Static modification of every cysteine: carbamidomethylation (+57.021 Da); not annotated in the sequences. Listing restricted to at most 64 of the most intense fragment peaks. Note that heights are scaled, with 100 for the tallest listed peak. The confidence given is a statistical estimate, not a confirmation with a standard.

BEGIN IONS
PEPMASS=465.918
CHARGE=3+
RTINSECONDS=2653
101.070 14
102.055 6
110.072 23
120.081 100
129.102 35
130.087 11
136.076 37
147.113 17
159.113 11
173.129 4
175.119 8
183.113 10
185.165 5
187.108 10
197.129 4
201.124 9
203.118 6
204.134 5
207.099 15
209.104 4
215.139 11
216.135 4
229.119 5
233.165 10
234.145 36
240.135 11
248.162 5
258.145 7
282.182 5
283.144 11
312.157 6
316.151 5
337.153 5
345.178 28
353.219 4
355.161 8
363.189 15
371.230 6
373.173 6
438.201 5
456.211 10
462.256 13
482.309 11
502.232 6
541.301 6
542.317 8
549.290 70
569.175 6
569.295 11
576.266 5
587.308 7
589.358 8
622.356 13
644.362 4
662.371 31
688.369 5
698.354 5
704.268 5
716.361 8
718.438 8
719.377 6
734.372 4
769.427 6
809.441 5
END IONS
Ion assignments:
a1	102.055
Imm-F	120.081
y1-H2O	129.102
y1-NH3	130.087
y1	147.113
SV-CO internal	159.113
LS-CO internal	173.129
LS-H2O internal	183.113
SV internal	187.108
TL-H2O internal	197.129
LS internal	201.124
TL internal	215.139
y2-H2O	216.135
VE internal	229.119
y2	234.145
b2-H2O	240.135
b2	258.145
SVE internal	316.151
a3	345.178
b3-H2O	355.161
y3	363.189
b3	373.173
b4-H2O	456.211
y4	462.256
y5	549.290
b5-H2O	569.295
b5	587.308
y6-H2O	644.362
y6	662.371
b6-H2O	716.361
b6	734.372
y7	809.441
Best hit: EKDTLFLSVESK
Probability: 0.99
Chemical formula: C62H102N14O22 | Monoisotopic mass: 1394.7293 Da | Measured neutral mass: 1394.732 Da | Order taken from the database: E1-K2, T4-L5

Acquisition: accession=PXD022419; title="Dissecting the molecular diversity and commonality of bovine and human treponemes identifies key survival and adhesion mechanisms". Conditions of this sample: organism: Treponema phagedenis; material: cell pellet. Protein cleavage by trypsin. Note that the instrument was Q Exactive.